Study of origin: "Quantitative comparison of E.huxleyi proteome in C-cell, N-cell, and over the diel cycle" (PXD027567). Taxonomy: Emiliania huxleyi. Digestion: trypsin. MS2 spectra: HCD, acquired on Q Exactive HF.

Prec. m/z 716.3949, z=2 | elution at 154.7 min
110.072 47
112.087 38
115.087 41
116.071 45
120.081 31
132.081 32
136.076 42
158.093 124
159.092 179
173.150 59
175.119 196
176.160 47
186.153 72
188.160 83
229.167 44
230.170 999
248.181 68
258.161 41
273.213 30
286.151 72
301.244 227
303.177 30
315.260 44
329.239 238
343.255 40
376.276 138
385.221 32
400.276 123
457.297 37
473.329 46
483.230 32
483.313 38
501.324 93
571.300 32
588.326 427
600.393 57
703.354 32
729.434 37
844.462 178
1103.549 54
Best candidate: (tmt)-VATVEDWVGAR [very strong]
Formula: C61[13C]4H103N16[15N]O19 | Precursor error: +2.2 ppm | Matched intensity: 77% | Cleavages seen: 8 of 10 | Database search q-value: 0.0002 | Order not fixed by the main ion series: W7-V8, G9-A10
Fragment annotation:
112.087,Imm-R-NH3
158.093,y1-NH3
159.092,Imm-W
175.119,y1
230.170,whole tag
286.151,y3-NH3
301.244,a1
303.177,y3
329.239,b1
385.221,y4-NH3
400.276,b2
473.329,a3
483.313,b3-H2O
501.324,b3
571.300,y5-NH3
588.326,y5
600.393,b4
703.354,y6
729.434,b5
844.462,b6
1103.549,y10